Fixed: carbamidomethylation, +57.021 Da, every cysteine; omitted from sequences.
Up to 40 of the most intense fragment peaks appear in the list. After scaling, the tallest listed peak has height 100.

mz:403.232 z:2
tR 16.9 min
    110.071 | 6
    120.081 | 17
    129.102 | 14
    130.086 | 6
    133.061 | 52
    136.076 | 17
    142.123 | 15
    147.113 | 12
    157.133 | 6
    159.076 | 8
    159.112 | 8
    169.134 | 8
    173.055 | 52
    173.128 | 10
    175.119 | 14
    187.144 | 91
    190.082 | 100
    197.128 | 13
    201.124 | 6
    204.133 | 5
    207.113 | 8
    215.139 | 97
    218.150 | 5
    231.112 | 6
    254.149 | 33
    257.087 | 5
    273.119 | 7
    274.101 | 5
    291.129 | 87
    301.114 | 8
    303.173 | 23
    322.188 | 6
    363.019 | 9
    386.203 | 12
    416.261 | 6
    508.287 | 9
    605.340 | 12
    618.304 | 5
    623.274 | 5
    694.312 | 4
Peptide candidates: {"LSPGIYR": 0.80}
Observed mass: 804.449 Da
Annotation:
136.076 → imm Y
173.128 → a2
175.119 → y1
201.124 → b2
303.173 → y5++
508.287 → y4
605.340 → y5

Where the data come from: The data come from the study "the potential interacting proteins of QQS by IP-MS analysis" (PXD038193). This sample is of Arabidopsis thaliana origin. Sample details: material: anthers; time: flower stage 12-15; genotype: QQS overexpression (35S:QQS-GFP); extract: anti-GFP immunoprecipitation. Enzyme used for proteolysis: trypsin. Data were collected with HCD fragmentation on LTQ.